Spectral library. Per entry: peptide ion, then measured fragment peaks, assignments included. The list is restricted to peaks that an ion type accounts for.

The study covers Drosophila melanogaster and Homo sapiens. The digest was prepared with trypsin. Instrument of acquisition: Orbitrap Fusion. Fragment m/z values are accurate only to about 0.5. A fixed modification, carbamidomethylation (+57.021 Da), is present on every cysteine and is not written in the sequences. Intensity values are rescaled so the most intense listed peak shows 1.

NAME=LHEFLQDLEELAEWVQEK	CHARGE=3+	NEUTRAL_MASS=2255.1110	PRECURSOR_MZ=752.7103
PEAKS
120.0,0.565 (imm(F)); 147.1,0.256 (y1); 159.0,0.707 (imm(W)); 251.1,0.385 (b2); 380.0,0.272 (b3); 404.1,0.357 (y3); 503.2,0.386 (y4); 527.1,0.307 (b4); 640.1,0.321 (b5); 689.2,0.849 (y5)
690.2,0.346 (y5 iso1); 818.3,0.734 (y6); 855.3,0.194 (a7); 883.3,0.746 (b7); 884.3,0.333 (b7 iso1); 889.3,1.000 (y7); 890.3,0.454 (y7 iso1); 996.3,0.442 (b8); 997.3,0.224 (b8 iso1); 1002.5,0.265 (y8)
1125.4,0.239 (b9); 1131.4,0.251 (y9)
How sure: high, 99%